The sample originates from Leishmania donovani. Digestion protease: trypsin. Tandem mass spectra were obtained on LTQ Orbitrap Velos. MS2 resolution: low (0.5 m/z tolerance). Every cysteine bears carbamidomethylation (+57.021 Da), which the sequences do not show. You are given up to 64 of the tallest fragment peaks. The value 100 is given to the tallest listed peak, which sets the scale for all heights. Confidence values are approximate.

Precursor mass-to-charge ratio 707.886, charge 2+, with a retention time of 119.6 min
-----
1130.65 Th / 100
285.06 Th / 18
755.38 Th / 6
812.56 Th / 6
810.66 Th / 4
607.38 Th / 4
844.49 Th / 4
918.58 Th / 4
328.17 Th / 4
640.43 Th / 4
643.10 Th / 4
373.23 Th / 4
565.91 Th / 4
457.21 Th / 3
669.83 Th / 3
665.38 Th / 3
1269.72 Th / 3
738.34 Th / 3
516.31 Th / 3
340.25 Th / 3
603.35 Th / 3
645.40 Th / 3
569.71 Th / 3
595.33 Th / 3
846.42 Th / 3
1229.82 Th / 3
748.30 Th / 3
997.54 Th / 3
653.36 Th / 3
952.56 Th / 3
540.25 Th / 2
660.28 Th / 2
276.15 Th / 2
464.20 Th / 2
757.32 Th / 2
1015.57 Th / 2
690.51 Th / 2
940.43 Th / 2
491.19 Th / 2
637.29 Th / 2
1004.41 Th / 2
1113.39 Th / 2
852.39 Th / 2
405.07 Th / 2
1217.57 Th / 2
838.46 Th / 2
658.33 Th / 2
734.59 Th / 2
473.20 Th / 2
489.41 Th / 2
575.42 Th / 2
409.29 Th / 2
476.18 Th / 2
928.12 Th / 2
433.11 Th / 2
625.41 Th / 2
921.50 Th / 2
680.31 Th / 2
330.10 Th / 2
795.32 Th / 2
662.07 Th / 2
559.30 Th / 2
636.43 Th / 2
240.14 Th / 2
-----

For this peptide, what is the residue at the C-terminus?
That is lysine (K).

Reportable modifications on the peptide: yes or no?
No, there is none to report.

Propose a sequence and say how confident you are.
{"GQVPDYDAPVILK": 0.99}

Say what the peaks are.
285.06 = b3+, 373.23 = y3+, 565.91 = y10++, 640.43 = y6+, 660.28 = b6+, 755.38 = y7+, 757.32 = b7-H2O+, 846.42 = b8+, 918.58 = y8+, 1015.57 = y9-H2O+, 1130.65 = y10+, 1229.82 = y11+

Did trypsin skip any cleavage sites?
Missed cleavages: none.

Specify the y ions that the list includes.
y3, y6, y7, y8, y10 and y11.

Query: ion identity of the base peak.
The ion y10+ accounts for m/z 1130.65: the last 10 residues (PDYDAPVILK), charge 1+.

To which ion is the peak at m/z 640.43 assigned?
At m/z 640.43 the ion is y6+, which denotes the last 6 residues (APVILK), charge 1+.